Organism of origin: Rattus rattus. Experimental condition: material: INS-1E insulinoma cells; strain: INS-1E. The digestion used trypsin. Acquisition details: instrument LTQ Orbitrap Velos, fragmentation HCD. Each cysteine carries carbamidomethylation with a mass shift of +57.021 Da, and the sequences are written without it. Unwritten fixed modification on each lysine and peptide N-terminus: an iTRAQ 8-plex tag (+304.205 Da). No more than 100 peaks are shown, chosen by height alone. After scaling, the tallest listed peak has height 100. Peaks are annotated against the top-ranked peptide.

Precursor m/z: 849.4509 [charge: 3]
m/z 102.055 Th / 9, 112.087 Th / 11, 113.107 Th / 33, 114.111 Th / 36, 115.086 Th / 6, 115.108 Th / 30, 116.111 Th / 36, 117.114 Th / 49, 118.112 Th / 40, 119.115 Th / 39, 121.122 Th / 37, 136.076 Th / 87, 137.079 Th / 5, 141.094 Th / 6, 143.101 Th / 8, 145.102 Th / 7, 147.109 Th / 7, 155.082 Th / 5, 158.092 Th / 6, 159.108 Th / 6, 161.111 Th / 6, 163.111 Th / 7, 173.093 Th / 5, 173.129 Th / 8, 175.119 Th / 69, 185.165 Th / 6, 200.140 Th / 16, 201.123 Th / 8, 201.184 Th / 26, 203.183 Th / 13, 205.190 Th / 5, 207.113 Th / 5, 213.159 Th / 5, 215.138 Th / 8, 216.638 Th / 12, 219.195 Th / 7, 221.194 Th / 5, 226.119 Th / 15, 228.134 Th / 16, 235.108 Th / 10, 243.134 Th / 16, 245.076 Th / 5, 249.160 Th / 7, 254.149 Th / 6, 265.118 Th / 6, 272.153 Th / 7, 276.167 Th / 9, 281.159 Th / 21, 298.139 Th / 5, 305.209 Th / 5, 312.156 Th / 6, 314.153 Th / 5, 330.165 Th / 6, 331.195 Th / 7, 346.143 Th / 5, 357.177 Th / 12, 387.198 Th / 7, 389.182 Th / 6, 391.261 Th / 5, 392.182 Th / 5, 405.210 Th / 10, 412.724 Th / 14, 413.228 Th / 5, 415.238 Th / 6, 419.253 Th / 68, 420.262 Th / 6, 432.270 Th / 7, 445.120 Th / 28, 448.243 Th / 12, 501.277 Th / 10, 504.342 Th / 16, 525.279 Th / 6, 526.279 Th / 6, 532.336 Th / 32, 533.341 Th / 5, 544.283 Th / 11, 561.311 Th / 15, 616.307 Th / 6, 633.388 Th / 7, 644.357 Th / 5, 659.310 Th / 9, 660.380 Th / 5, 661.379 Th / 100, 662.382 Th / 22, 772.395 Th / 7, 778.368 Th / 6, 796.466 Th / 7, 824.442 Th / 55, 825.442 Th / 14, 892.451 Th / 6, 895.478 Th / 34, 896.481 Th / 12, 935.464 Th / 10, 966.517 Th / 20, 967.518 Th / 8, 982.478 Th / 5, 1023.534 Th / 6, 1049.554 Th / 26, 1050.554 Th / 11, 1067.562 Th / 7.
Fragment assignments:
102.06	imm(E)
112.09	imm(R-NH3)
113.11	reporter ion
114.11	reporter ion
115.11	reporter ion
116.11	reporter ion
117.11	reporter ion
118.11	reporter ion
119.12	reporter ion
121.12	reporter ion
136.08	imm(Y)
137.08	imm(Y) isotope
155.08	internal AT-H2O
158.09	y1-NH3
173.09	internal AT
173.13	internal TV-CO
175.12	y1
185.17	internal VL-CO
201.12	internal TV
207.11	internal YA-CO
213.16	internal VL
215.14	internal LE-CO
216.64	y3++
235.11	internal YA
243.13	internal LE
245.08	internal DE
272.15	y4-H2O++
281.16	y4++
305.21	whole tag
330.17	y5-NH3++
387.20	internal ETR
391.26	a1
392.18	internal YID
415.24	y3-NH3
419.25	b1
420.26	b1 isotope
432.27	y3
504.34	a2
532.34	b2
533.34	b2 isotope
544.28	y4-NH3
561.31	y4
633.39	a3
644.36	b3-NH3
659.31	y5-NH3
661.38	b3
662.38	b3 isotope
772.40	y6-NH3
824.44	b4
825.44	b4 isotope
895.48	b5
896.48	b5 isotope
935.46	y7-NH3
966.52	b6
967.52	b6 isotope
1049.55	b7-H2O
1050.55	b7-H2O isotope
1067.56	b7
Leading candidate: NLEYAATVLESVYIDETRR
Confidence: 99%
PTMs: only the fixed ones
Theoretical neutral mass: 2545.3331 Da
Matched intensity: 76%
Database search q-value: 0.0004
Protein match: Dual specificity calcium/calmodulin-dependent 3',5'-cyclic nucleotide phosphodiesterase 1C (Pde1c, Q63421)
Neutral mass: 2545.331 Da